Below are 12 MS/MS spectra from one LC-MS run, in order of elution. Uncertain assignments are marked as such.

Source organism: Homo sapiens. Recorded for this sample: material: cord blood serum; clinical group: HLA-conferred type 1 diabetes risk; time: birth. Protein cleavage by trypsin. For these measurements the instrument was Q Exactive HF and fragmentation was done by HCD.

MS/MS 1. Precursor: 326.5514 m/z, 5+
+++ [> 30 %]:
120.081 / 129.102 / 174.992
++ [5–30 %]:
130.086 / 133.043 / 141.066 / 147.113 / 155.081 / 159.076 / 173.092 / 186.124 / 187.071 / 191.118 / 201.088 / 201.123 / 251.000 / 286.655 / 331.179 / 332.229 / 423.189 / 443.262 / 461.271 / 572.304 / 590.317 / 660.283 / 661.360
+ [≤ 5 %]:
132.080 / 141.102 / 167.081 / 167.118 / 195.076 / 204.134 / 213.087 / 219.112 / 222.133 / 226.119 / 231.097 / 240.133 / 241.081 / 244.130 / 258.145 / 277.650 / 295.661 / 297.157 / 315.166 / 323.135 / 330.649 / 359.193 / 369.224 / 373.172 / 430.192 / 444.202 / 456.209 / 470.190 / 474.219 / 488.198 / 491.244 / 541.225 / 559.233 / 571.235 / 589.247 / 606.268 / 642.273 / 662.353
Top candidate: ADDKETC(cam)FAEEGKK as its M+1 isotope
ID confidence: 0.99
Also possible: -
Modifications: carbamidomethylation on C7; Theoretical neutral mass: 1626.7196 Da; Cleavages seen: 9 of 13; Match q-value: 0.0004; Neutral mass: 1627.721 Da (M+1 peak); Order taken from the database: A1-D2, D3-K4, C7-F8, G12-K13
Annotation: 147.113 is y1 +K | 332.229 is y3 +GK | 461.271 is y4 +E | 590.317 is y5 +E | 295.661 is y5^2 | 331.179 is y6^2 +A | 187.071 is b2 +AD | 430.192 is b4 +DK | 559.233 is b5 +E | 660.283 is b6 +T | 330.649 is b6^2 | 129.102 is y1-18 | 130.086 is y1-17 | 443.262 is y4-18 | 222.133 is y4-18^2 | 572.304 is y5-18 | 286.655 is y5-18^2 | 541.225 is b5-18 | 642.273 is b6-18 | 159.076 is a2 | 173.092 is internal AE-28 | 186.124 is internal GK | 191.118 is internal FA-28 | 201.088 is internal AE | 213.087 is internal ET-18 | 219.112 is internal FA | 231.097 is internal ET | 240.133 is internal KE-18 | 244.130 is internal DK | 258.145 is internal KE | 297.157 is internal EGK-18 | 315.166 is internal EGK | 359.193 is internal KET | 373.172 is internal DKE | 474.219 is internal DKET | 488.198 is internal DDKE | 120.081 is immonium F | 133.043 is immonium C(cam)

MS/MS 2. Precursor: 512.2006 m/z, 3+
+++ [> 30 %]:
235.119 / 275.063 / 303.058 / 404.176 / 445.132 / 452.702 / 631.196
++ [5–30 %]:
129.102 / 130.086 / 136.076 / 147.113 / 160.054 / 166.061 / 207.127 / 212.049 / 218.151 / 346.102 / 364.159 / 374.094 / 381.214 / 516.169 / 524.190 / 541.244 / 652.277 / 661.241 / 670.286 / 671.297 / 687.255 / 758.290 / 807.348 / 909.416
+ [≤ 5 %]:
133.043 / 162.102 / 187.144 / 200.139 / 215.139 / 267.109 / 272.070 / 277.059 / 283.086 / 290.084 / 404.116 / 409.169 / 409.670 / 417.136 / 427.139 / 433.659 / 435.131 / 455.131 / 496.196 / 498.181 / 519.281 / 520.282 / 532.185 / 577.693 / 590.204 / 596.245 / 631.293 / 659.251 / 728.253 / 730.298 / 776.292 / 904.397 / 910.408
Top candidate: no confident match
Neutral mass: 1533.580 Da

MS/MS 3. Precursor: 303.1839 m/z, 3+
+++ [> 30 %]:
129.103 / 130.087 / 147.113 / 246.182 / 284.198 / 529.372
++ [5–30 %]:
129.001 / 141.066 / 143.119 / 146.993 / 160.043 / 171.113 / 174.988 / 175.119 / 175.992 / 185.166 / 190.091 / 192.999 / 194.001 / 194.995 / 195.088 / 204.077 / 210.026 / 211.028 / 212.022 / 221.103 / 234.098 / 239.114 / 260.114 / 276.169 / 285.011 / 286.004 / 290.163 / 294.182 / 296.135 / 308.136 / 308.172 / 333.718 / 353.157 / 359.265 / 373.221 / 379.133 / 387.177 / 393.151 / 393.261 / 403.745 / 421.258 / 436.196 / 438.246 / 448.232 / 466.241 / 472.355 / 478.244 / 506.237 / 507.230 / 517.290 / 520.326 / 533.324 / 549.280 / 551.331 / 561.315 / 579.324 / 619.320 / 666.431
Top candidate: TGT(-h2o)HGLLVK
ID confidence: 0.60
Also possible: T(-h2o)GTHGLLVK, 0.30
Neutral mass: 906.530 Da
Annotation (best match): 147.113 is y1 +K | 246.182 is y2 +V | 359.265 is y3 +L | 472.355 is y4 +L | 529.372 is y5 +G | 666.431 is y6 +H | 333.718 is y6^2 | 403.745 is y8^2 +GT(-h2o) | 190.091 is b4^2 | 436.196 is b5 +G | 549.280 is b6 +L | 129.103 is y1-18 | 130.087 is y1-17 | 141.066 is b2-18 | 284.198 is internal GLL | 308.172 is internal HGL | 421.258 is internal HGLL

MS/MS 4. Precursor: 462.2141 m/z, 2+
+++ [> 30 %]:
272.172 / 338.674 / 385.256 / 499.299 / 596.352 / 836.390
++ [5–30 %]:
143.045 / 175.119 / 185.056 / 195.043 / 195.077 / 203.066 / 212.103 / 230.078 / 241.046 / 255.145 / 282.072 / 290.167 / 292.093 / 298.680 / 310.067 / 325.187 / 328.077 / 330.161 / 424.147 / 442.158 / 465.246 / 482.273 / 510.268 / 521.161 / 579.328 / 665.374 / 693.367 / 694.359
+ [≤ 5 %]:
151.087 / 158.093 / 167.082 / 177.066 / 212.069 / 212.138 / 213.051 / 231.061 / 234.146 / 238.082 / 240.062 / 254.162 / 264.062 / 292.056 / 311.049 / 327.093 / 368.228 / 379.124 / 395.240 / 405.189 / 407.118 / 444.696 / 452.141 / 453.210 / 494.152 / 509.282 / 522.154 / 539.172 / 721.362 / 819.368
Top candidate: DDN(-nh3)PNLPR
ID confidence: 0.75
Also possible: -
Neutral mass: 922.414 Da
Annotation: 175.119 is y1 +R | 272.172 is y2 +P | 385.256 is y3 +L | 499.299 is y4 +N | 596.352 is y5 +P | 298.680 is y5^2 | 693.367 is y6 +N(-nh3) | 231.061 is b2 +DD | 328.077 is b3 +N(-nh3) | 539.172 is b5 +PN | 158.093 is y1-17 | 254.162 is y2-18 | 255.145 is y2-17 | 368.228 is y3-17 | 482.273 is y4-17 | 579.328 is y5-17 | 290.167 is y5-17^2 | 338.674 is y6-17^2 | 213.051 is b2-18 | 310.067 is b3-18 | 311.049 is b3-17 | 407.118 is b4-18 | 521.161 is b5-18 | 203.066 is a2 | 453.210 is precursor-18^2 | 167.082 is internal N(-nh3)P-28 | 195.077 is internal N(-nh3)P | 212.103 is internal PN | 325.187 is internal PNL | 424.147 is internal DN(-nh3)PN

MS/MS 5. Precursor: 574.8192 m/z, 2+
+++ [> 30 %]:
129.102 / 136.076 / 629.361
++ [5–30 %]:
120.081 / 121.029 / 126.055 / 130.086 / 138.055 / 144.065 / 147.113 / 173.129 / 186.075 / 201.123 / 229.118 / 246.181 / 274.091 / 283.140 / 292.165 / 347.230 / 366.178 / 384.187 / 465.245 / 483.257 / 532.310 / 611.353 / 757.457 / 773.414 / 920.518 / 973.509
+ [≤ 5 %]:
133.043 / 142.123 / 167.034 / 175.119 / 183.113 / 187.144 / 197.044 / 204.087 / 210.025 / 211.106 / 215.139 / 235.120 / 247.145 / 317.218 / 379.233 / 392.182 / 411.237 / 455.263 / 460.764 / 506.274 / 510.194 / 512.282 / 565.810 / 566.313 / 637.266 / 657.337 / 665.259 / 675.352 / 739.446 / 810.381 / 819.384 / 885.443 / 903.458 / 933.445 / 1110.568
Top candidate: (fo)-SIYKPGQTVK
ID confidence: 0.60
Also possible: S(fo)IYKPGQTVK, 0.30
Neutral mass: 1147.624 Da
Annotation (best match): 147.113 is y1 +K | 246.181 is y2 +V | 347.230 is y3 +T | 532.310 is y5 +GQ | 629.361 is y6 +P | 757.457 is y7 +K | 379.233 is y7^2 | 920.518 is y8 +Y | 460.764 is y8^2 | 229.118 is b2 +(fo)-SI | 392.182 is b3 +Y | 903.458 is b8 | 129.102 is y1-18 | 130.086 is y1-17 | 611.353 is y6-18 | 739.446 is y7-18 | 211.106 is b2-18 | 885.443 is b8-18 | 201.123 is a2 | 565.810 is precursor-18^2 | 283.140 is internal PGQ | 292.165 is internal YK | 384.187 is internal PGQT | 411.237 is internal KPGQ | 483.257 is internal PGQTV | 136.076 is immonium Y | 566.313 is precursor-18^2 isotope

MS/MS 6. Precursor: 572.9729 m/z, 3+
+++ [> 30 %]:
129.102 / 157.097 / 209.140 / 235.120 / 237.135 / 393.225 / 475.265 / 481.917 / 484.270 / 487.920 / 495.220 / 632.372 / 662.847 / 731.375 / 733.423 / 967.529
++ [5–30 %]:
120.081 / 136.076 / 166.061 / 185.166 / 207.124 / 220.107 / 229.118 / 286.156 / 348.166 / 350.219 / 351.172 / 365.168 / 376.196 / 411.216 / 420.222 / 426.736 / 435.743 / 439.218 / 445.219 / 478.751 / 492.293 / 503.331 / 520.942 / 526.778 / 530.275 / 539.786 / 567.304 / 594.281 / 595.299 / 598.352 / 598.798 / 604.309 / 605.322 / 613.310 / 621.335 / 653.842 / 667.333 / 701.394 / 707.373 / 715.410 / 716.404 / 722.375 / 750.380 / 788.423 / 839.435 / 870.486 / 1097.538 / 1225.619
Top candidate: (carb)-LVHVEEPHTETVRK
ID confidence: 0.85
Also possible: -
Modifications: carbamylation on the N-terminus; Theoretical neutral mass: 1715.8955 Da; Cleavages seen: 10 of 13; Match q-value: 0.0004; Neutral mass: 1715.897 Da; Order taken from the database: T11-K14
Annotation: 503.331 is y4 | 632.372 is y5 +E | 733.423 is y6 +T | 870.486 is y7 +H | 435.743 is y7^2 | 967.529 is y8 +P | 484.270 is y8^2 | 1225.619 is y10 +EE | 613.310 is y10^2 | 662.847 is y11^2 +V | 731.375 is y12^2 +H | 487.920 is y12^3 | 520.942 is y13^3 +V | 157.097 is b1 +(carb)-L | 393.225 is b3 +VH | 492.293 is b4 +V | 621.335 is b5 +E | 750.380 is b6 +E | 715.410 is y6-18 | 426.736 is y7-18^2 | 475.265 is y8-18^2 | 539.786 is y9-18^2 | 604.309 is y10-18^2 | 653.842 is y11-18^2 | 722.375 is y12-18^2 | 129.102 is a1 | 207.124 is internal PH-28 | 209.140 is internal VH-28 | 229.118 is internal VE | 235.120 is internal PH | 237.135 is internal VH | 495.220 is internal HVEE

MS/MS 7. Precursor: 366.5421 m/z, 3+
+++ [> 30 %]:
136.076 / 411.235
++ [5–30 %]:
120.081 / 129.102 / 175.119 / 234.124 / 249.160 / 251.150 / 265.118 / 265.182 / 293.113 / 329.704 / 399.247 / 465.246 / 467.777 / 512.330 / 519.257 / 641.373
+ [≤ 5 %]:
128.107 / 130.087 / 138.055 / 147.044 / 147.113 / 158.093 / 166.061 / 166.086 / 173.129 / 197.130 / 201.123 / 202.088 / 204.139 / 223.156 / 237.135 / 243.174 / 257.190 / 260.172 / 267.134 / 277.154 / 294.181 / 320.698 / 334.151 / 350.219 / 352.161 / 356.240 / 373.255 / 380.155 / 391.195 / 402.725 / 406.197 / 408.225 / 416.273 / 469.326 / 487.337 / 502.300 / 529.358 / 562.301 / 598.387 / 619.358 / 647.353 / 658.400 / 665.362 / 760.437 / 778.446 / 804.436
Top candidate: YLYEIAR(me)R
ID confidence: 0.90
Also possible: -
Modifications: methylation on R7; Theoretical neutral mass: 1096.6029 Da; Cleavages seen: 6 of 7; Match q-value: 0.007; Neutral mass: 1096.604 Da; Order taken from the database: A6-R7
Annotation: 175.119 is y1 +R | 416.273 is y3 +AR(me) | 529.358 is y4 +I | 265.182 is y4^2 | 658.400 is y5 +E | 329.704 is y5^2 | 411.235 is y6^2 +Y | 467.777 is y7^2 +L | 277.154 is b2 +YL | 158.093 is y1-17 | 399.247 is y3-17 | 512.330 is y4-17 | 641.373 is y5-17 | 320.698 is y5-18^2 | 804.436 is y6-17 | 402.725 is y6-17^2 | 249.160 is a2 | 265.118 is internal YE-28 | 293.113 is internal YE | 406.197 is internal LYE | 136.076 is immonium Y

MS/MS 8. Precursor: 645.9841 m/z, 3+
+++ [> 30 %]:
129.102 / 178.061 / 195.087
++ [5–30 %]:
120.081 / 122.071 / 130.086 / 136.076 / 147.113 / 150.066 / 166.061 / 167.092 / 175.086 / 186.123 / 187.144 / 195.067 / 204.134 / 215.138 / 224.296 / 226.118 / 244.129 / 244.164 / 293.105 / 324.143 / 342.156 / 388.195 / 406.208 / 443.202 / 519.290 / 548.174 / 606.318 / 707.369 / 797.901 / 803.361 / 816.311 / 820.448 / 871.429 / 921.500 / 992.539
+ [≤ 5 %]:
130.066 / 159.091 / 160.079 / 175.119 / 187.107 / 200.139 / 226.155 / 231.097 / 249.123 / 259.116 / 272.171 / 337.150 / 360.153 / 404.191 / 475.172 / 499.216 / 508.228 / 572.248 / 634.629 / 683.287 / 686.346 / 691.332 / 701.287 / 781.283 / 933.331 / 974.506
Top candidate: GHFTEEDKATITSLW(ox)GK
ID confidence: 0.90
Also possible: -
Modifications: oxidation on W15; Theoretical neutral mass: 1934.9374 Da; Cleavages seen: 15 of 16; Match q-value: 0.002; Neutral mass: 1934.930 Da; Order taken from the database: G1-H2
Annotation: 147.113 is y1 +K | 204.134 is y2 +G | 406.208 is y3 +W(ox) | 519.290 is y4 +L | 606.318 is y5 +S | 707.369 is y6 +T | 820.448 is y7 +I | 921.500 is y8 +T | 992.539 is y9 +A | 797.901 is y14^2 | 871.429 is y15^2 +F | 195.087 is b2 +GH | 342.156 is b3 +F | 443.202 is b4 +T | 572.248 is b5 +E | 701.287 is b6 +E | 816.311 is b7 +D | 508.228 is b9^2 +KA | 129.102 is y1-18 | 130.086 is y1-17 | 186.123 is y2-18 | 187.107 is y2-17 | 388.195 is y3-18 | 324.143 is b3-18 | 683.287 is b6-18 | 499.216 is b9-18^2 | 167.092 is a2 | 187.144 is internal TI-28 | 200.139 is internal KA | 215.138 is internal TI | 231.097 is internal TE | 244.129 is internal DK | 249.123 is internal FT | 120.081 is immonium F | 159.091 is immonium W

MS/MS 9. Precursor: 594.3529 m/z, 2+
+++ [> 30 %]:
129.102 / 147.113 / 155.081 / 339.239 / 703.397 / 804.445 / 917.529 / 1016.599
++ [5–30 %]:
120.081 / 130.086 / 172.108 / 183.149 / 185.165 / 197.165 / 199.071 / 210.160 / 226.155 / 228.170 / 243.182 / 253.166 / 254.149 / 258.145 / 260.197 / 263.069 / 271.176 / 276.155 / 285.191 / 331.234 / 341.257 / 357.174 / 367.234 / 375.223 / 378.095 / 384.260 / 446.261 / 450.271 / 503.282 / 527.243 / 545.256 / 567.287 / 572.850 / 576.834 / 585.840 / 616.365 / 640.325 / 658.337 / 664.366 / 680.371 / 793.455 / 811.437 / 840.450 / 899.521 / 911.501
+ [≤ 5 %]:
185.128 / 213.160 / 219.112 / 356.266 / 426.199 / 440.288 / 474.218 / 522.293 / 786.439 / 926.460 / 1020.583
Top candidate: (carb)-KVLTSLGDAIK
ID confidence: 0.90
Also possible: -
Modifications: carbamylation on the N-terminus; Theoretical neutral mass: 1186.6921 Da; Cleavages seen: 10 of 10; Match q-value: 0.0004; Neutral mass: 1186.691 Da; Order taken from the database: none
Annotation: 147.113 is y1 +K | 260.197 is y2 +I | 331.234 is y3 +A | 446.261 is y4 +D | 503.282 is y5 +G | 616.365 is y6 +L | 703.397 is y7 +S | 804.445 is y8 +T | 917.529 is y9 +L | 1016.599 is y10 +V | 172.108 is b1 +(carb)-K | 271.176 is b2 +V | 384.260 is b3 +L | 129.102 is y1-18 | 130.086 is y1-17 | 786.439 is y8-18 | 899.521 is y9-18 | 253.166 is b2-18 | 254.149 is b2-17 | 367.234 is b3-17 | 840.450 is b8-17 | 243.182 is a2 | 356.266 is a3 | 585.840 is precursor-17^2 | 185.128 is internal AI | 185.165 is internal VL-28 | 213.160 is internal VL | 258.145 is internal SLG | 357.174 is internal LGDA

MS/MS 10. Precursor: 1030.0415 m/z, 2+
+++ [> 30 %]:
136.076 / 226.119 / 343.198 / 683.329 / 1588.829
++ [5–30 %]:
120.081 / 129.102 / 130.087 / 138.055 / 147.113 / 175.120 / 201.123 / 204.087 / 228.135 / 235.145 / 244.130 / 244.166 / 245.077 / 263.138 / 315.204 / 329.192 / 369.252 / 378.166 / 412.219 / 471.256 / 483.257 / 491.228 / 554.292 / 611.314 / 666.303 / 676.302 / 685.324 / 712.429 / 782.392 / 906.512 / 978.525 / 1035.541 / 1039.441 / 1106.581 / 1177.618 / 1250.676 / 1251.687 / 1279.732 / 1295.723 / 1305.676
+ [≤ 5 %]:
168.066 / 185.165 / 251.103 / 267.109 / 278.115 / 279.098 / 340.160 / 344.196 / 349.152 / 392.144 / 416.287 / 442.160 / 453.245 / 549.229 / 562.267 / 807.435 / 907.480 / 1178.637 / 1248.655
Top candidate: (carb)-TVVQPSVGAAAGPVVPPC(cam)PGR
ID confidence: 0.85
Also possible: -
Modifications: carbamylation on the N-terminus and carbamidomethylation on C18; Theoretical neutral mass: 2058.0680 Da; Cleavages seen: 13 of 20; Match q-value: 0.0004; Neutral mass: 2058.068 Da; Order taken from the database: T1-V2, P5-V7, P13-V14, P16-C18, P19-G20
Annotation: 175.120 is y1 +R | 329.192 is y3 +PG | 683.329 is y6 +PPC(cam) | 782.392 is y7 +V | 978.525 is y9 +PV | 1035.541 is y10 +G | 1106.581 is y11 +A | 1177.618 is y12 +A | 1248.655 is y13 +A | 1305.676 is y14 +G | 1588.829 is y17 +PSV | 244.130 is b2 +(carb)-TV | 343.198 is b3 +V | 471.256 is b4 +Q | 666.303 is y6-17 | 226.119 is b2-18 | 453.245 is b4-18 | 315.204 is a3 | 228.135 is internal VQ | 412.219 is internal VQPS | 483.257 is internal PSVGAA

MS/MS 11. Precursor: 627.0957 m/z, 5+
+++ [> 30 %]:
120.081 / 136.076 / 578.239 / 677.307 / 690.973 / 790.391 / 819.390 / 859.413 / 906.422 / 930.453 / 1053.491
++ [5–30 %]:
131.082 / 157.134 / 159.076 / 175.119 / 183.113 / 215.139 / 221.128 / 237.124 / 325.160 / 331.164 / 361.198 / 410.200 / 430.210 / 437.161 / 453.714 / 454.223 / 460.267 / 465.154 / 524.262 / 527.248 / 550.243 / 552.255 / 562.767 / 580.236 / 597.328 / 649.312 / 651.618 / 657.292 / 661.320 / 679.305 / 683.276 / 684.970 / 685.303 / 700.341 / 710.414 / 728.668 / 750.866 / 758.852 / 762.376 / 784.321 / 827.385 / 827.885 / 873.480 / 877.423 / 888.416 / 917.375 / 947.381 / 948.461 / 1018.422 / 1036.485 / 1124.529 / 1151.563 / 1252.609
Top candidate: C(pyrocam)SPHLVLSALTSDNHGATYAFSGTHYWR
ID confidence: 0.70
Also possible: -
Neutral mass: 3130.442 Da
Annotation: 175.119 is y1 +R | 361.198 is y2 +W | 524.262 is y3 +Y | 661.320 is y4 +H | 331.164 is y4^2 | 819.390 is y6 +GT | 410.200 is y6^2 | 906.422 is y7 +S | 453.714 is y7^2 | 1053.491 is y8 +F | 527.248 is y8^2 | 1124.529 is y9 +A | 562.767 is y9^2 | 758.852 is y13^2 | 827.385 is y14^2 +H | 657.292 is y17^3 +SDN | 690.973 is y18^3 +T | 728.668 is y19^3 +L | 465.154 is b4 | 578.239 is b5 +L | 677.307 is b6 +V | 790.391 is b7 +L | 877.423 is b8 +S | 948.461 is b9 +A | 888.416 is y7-18 | 859.413 is b8-18 | 430.210 is b8-18^2 | 930.453 is b9-18 | 827.885 is b16-18^2 | 437.161 is a4 | 550.243 is a5 | 649.312 is a6 | 131.082 is internal SA-28 | 159.076 is internal SA | 215.139 is internal LT | 120.081 is immonium F | 136.076 is immonium Y

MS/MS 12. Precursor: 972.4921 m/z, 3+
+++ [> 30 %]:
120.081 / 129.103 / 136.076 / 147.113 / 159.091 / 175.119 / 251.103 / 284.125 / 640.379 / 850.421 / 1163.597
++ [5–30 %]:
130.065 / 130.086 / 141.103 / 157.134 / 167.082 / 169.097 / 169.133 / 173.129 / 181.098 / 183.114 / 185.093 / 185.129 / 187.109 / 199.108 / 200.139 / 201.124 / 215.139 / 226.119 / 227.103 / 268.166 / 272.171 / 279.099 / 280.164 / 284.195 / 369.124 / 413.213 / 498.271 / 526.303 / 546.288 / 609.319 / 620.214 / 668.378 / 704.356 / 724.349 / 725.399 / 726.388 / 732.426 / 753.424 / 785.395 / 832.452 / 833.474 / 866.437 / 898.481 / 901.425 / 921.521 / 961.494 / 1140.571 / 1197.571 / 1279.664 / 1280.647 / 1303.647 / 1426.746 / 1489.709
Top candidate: unknown
Neutral mass: 2914.454 Da